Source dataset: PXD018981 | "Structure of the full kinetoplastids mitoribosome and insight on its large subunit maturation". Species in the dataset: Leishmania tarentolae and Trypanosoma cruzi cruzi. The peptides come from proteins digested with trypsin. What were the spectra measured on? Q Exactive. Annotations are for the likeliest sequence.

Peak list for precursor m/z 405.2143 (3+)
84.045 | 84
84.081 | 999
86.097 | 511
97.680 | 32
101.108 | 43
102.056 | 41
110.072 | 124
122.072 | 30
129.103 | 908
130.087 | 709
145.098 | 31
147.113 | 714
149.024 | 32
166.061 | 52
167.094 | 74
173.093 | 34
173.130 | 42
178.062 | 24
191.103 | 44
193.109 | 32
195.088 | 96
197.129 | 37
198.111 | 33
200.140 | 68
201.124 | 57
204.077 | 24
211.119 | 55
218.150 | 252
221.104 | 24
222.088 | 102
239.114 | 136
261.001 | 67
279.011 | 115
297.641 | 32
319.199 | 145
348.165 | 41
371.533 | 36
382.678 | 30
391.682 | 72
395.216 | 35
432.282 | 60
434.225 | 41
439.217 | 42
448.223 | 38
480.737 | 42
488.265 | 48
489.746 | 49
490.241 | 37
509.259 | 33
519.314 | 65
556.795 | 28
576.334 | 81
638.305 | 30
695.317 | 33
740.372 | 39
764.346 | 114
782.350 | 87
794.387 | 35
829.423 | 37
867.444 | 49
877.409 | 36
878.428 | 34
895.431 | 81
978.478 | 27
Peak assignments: 147.11: y1 +K; 218.15: y2 +A; 319.20: y3 +T; 432.28: y4 +L; 519.31: y5 +S; 576.33: y6 +G; 488.27: y9++ +RNE; 556.80: y10++ +H; 371.53: y10+++; 239.11: b2 +TH; 395.22: b3 +R; 198.11: b3++; 509.26: b4 +N; 638.31: b5 +E; 695.32: b6 +G; 348.17: b6++; 782.35: b7 +S; 391.68: b7++; 895.43: b8 +L; 448.22: b8++; 129.10: y1-H2O; 130.09: y1-NH3; 200.14: y2-H2O; 201.12: y2-NH3; 221.10: b2-H2O; 764.35: b7-H2O; 382.68: b7-H2O++; 439.22: b8-H2O++; 978.48: b9-H2O; 489.75: b9-H2O++; 211.12: a2; 867.44: a8; 145.10: TA-CO internal; 173.09: TA internal; 84.05: immonium E-H2O; 84.08: immonium K-NH3; 86.10: immonium L/I; 101.11: immonium K; 102.06: immonium E; 110.07: immonium H
Sequences that fit:
* THRNEGSLTAK (confidence 0.99)
Modifications: none
Elemental formula: C49H84N18O18
Monoisotopic mass: 1212.6211 Da
Matched intensity: 84%
Bonds covered: 10 of 10
Order taken from the database: none